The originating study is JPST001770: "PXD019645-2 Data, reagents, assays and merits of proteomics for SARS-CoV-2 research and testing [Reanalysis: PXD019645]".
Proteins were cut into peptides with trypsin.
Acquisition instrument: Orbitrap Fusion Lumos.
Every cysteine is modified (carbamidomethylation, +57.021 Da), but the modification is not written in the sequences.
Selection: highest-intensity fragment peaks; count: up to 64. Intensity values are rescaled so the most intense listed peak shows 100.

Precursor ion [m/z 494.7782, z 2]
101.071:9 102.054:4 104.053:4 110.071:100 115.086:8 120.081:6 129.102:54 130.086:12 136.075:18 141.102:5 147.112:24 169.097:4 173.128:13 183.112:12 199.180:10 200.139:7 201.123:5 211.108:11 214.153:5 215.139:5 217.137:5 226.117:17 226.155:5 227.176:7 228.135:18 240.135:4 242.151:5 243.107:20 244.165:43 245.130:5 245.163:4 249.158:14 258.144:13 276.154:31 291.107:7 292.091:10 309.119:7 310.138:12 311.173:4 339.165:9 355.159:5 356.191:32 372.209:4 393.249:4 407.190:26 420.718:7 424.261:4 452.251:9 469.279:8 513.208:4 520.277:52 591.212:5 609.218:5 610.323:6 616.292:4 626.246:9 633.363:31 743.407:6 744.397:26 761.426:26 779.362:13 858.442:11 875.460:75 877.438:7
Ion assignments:
ion	m/z
y1	147.112
y2	276.154
y3	407.190
y4	520.277
y5	633.363
y6	761.426
y7	875.460
b2	228.135
b3	356.191
b4	469.279
y1-18	129.102
y1-17	130.086
y2-18	258.144
y6-18	743.407
y6-17	744.397
y6-18^2+	372.209
y7-17	858.442
b2-17	211.108
b3-17	339.165
b4-17	452.251
a2	200.139
int(IL-28)	199.180
int(QI-28)	214.153
int(LM-28)	217.137
int(IL)	227.176
int(QI)	242.151
int(NQ)	243.107
int(LM)	245.130
immonium Q	101.071
immonium E	102.054
immonium M	104.053
Assignment: INQILMEK
Match probability: 99%
Next best: none close
Mods: none
Calculated monoisotopic mass: 987.5423 Da
Error: -0.5 ppm
Matched intensity: 60%
Bond coverage: 7 of 7
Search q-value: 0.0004